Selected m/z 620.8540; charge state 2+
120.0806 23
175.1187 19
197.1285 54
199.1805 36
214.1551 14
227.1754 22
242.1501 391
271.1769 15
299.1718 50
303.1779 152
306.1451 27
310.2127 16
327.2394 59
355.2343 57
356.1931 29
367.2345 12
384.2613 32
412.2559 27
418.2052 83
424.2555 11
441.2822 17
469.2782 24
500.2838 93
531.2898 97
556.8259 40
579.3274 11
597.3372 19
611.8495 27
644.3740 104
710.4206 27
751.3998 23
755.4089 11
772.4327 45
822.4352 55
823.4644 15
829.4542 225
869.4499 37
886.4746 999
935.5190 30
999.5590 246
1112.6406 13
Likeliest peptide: GALLGGQLLDQR - 99%
PTMs: none | Monoisotopic mass: 1239.6935 Da | Error: -0.1 ppm | Bond coverage: 10 of 11 | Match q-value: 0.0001 | Observed mass: 1239.693 Da | Stretches of unproven order: G1-A2
Peak labels: {"y1 +R": 175.1187, "y2 +Q": 303.1779, "y3 +D": 418.2052, "y4 +L": 531.2898, "y5 +L": 644.3740, "y6 +Q": 772.4327, "y7 +G": 829.4542, "y8 +G": 886.4746, "y9 +L": 999.5590, "y9++": 500.2838, "y10 +L": 1112.6406, "y10++": 556.8259, "b3 +GAL": 242.1501, "b4 +L": 355.2343, "b5 +G": 412.2559, "b6 +G": 469.2782, "b7 +Q": 597.3372, "b8 +L": 710.4206, "y6-NH3": 755.4089, "y8-NH3": 869.4499, "b7-H2O": 579.3274, "a3": 214.1551, "a4": 327.2394, "a5": 384.2613, "a6": 441.2822, "precursor-H2O++": 611.8495, "int LL-CO": 199.1805, "int LL": 227.1754, "int GQL": 299.1718, "int LGGQ": 356.1931}

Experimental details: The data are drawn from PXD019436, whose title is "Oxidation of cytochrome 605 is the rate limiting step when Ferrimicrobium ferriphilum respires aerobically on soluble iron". Derived from Ferrimicrobium acidiphilum DSM 19497. Sample details: run type: fraction series; strain: DSM 19497; material: cells; fraction: basic reverse phase fraction 10. Proteolytic enzyme: trypsin. Peptides were fragmented with HCD and the spectra were recorded on Orbitrap Fusion.